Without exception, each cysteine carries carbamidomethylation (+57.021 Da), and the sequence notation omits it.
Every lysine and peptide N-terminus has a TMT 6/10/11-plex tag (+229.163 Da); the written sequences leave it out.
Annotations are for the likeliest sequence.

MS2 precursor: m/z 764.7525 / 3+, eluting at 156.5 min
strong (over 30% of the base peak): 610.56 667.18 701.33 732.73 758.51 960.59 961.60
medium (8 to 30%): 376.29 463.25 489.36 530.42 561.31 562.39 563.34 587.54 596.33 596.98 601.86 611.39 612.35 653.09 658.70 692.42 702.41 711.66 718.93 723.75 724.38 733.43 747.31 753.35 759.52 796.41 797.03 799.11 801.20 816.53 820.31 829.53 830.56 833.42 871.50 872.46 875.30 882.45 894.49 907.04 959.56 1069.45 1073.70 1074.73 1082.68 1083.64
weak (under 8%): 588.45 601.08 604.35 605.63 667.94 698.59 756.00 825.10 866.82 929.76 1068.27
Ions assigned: 376.29 (y1); 489.36 (b3); 562.39 (y2); 563.34 (y2 13C); 610.56 (b10^2); 667.18 (b11^2); 701.33 (b5); 711.66 (y10^2); 732.73 (b12^2); 758.51 (y4); 759.52 (y4 13C); 796.41 (y12^2); 816.53 (b14^2); 829.53 (y5); 871.50 (b7); 872.46 (b7 13C); 960.59 (y6); 961.60 (y6 13C); 1073.70 (y7); 1082.68 (b9); 1083.64 (b9 13C)
Call: GMAPN[+0.9840]GLPNHIMAPVWK
Assignment confidence: 0.95
Runners-up: none found
Molecular formula: C99[13C]8H168N24[15N]2O25S2 | Explained intensity: 57% | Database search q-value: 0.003 | Protein: General transcription factor 3C polypeptide 2 (GTF3C2, Q8WUA4) | Protein's organism: Homo sapiens

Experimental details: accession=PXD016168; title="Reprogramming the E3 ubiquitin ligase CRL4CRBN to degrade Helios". The sample derives from Homo sapiens. Sample conditions: run type: fraction series; strain: Jurkat; material: cells; health: T-cell acute lymphoblastic leukemia cell line; time: 4 hours; tmt channels: vehicle (DMSO) x3, ALV1 1 µM, ALV2 1 µM; fraction: 22. The protease here was trypsin. Instrument used: Orbitrap Fusion Lumos. Fragmentation used: CID. Low-resolution MS/MS; allow 0.5 m/z on fragment masses.